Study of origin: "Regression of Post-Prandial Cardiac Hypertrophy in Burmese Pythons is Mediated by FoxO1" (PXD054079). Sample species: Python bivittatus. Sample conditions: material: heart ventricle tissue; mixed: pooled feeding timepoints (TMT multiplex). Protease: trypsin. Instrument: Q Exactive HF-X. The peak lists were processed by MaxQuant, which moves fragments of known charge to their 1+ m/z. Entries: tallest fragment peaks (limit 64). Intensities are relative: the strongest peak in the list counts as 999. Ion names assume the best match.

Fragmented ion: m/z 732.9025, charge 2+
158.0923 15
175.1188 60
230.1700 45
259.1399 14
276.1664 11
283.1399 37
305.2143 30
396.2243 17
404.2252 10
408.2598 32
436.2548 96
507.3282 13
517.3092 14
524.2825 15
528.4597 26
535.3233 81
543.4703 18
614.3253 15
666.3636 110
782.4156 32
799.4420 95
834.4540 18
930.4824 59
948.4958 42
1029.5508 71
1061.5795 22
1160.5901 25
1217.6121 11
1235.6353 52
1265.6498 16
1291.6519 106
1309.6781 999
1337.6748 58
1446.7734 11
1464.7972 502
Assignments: 158.0923 y1-NH3, 175.1188 y1, 259.1399 y2-NH3, 276.1664 y2, 283.1399 internal-PAN, 305.2143 whole tag, 396.2243 internal-PANL, 404.2252 y3, 408.2598 a1, 436.2548 b1, 507.3282 a2, 517.3092 y4, 524.2825 internal-PANLQ, 535.3233 b2, 614.3253 y5-NH3, 666.3636 b3, 782.4156 y7-NH3, 799.4420 y7, 834.4540 b5, 930.4824 y8, 948.4958 b6, 1029.5508 y9, 1061.5795 b7, 1464.7972 precursor
Best match: [+304.2071]-MVMPANLQTR (prob. 0.99)
Mods: a TMTpro tag on the N-terminus | Monoisotopic mass: 1463.7913 Da | Precursor mass error: -0.6 ppm | Matched intensity: 51% | Bonds covered: 8 of 9 | Precursor neutral mass: 1463.790 Da